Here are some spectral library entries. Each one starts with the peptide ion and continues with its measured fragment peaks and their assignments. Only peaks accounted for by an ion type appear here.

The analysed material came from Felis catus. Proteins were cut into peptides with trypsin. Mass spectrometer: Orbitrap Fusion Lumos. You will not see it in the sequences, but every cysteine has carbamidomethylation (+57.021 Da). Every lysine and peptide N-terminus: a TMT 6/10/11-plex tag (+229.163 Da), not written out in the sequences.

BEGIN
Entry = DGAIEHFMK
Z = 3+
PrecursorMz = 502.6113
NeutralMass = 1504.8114
mass/charge  Intensity    assignment
======================================
102.055      14           imm E
110.071      87           imm H
120.081      12           imm F
230.170      33           whole tag
317.202      7            a(1)
345.197      6            b(1)
374.226      5            a(2)
376.276      54           y(1)
396.226      13           y(4)(2+)
402.220      8            b(2)
426.725      44           b(6)(2+)
445.261      10           a(3)
473.256      47           b(3)
507.317      71           y(2)
558.345      12           a(4)
586.340      41           b(4)
654.384      70           y(3)
687.388      14           a(5)
715.383      100          b(5)
791.443      11           y(4)
END
Reliability: near certain, 99%